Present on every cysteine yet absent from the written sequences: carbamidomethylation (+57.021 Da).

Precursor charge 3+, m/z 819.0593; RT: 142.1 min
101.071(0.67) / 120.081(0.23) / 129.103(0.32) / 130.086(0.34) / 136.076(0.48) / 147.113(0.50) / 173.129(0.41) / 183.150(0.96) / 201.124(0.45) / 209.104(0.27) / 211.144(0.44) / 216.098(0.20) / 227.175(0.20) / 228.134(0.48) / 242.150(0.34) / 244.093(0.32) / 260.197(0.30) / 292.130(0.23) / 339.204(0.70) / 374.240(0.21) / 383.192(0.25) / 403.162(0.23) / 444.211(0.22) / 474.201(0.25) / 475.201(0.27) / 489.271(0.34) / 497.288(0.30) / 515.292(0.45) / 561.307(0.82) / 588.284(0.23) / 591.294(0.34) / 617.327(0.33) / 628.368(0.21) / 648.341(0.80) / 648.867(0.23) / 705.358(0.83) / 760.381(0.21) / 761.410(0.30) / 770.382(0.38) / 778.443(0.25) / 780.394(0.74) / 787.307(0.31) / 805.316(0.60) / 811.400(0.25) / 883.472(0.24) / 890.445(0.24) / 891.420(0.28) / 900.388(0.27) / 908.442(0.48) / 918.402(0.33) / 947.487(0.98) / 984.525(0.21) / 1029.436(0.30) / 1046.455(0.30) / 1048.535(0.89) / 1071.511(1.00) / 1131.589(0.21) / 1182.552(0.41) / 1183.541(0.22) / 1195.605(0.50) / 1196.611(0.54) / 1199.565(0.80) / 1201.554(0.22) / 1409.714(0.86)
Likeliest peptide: MTQNDSQLQPIQYQYQDNIK
ID confidence: 99%
Modifications: none
Elemental formula: C105H163N29O37S
Calculated mass: 2454.1485 Da
Mass error: +3.1 ppm
Bond coverage: 13 of 19
Organism: Homo sapiens
Measured neutral mass: 2454.156 Da
Order not fixed by the main ion series: M1-N4, D5-Q7, P10-I11
Peak assignments:
101.071(0.67) <imm Q> / 120.081(0.23) <unknown> / 129.103(0.32) <y1-18> / 130.086(0.34) <y1-17> / 136.076(0.48) <imm Y> / 147.113(0.50) <y1> / 173.129(0.41) <unknown> / 183.150(0.96) <internal PI-28> / 201.124(0.45) <unknown> / 209.104(0.27) <unknown> / 211.144(0.44) <internal PI> / 216.098(0.20) <internal SQ> / 227.175(0.20) <unknown> / 228.134(0.48) <internal NI> / 242.150(0.34) <internal QL> / 244.093(0.32) <internal QD> / 260.197(0.30) <y2> / 292.130(0.23) <internal QY> / 339.204(0.70) <internal LQP> / 374.240(0.21) <y3> / 383.192(0.25) <unknown> / 403.162(0.23) <unknown> / 444.211(0.22) <internal DSQL> / 474.201(0.25) <unknown> / 475.201(0.27) <b4> / 489.271(0.34) <y4> / 497.288(0.30) <unknown> / 515.292(0.45) <unknown> / 561.307(0.82) <unknown> / 588.284(0.23) <unknown> / 591.294(0.34) <unknown> / 617.327(0.33) <y5> / 628.368(0.21) <unknown> / 648.341(0.80) <unknown> / 648.867(0.23) <unknown> / 705.358(0.83) <y11^2+> / 760.381(0.21) <y12-18^2+> / 761.410(0.30) <unknown> / 770.382(0.38) <unknown> / 778.443(0.25) <unknown> / 780.394(0.74) <y6> / 787.307(0.31) <b7-18> / 805.316(0.60) <b7> / 811.400(0.25) <unknown> / 883.472(0.24) <unknown> / 890.445(0.24) <y7-18> / 891.420(0.28) <y7-17> / 900.388(0.27) <b8-18> / 908.442(0.48) <y7> / 918.402(0.33) <b8> / 947.487(0.98) <unknown> / 984.525(0.21) <unknown> / 1029.436(0.30) <b9-17> / 1046.455(0.30) <b9> / 1048.535(0.89) <unknown> / 1071.511(1.00) <y8> / 1131.589(0.21) <unknown> / 1182.552(0.41) <y9-17> / 1183.541(0.22) <unknown> / 1195.605(0.50) <unknown> / 1196.611(0.54) <unknown> / 1199.565(0.80) <y9> / 1201.554(0.22) <unknown> / 1409.714(0.86) <y11>

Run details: Sample organism: Homo sapiens. Experimental condition: material: cell line; strain: IOSE7576. Cleavage enzyme: trypsin. Fragmentation | HCD.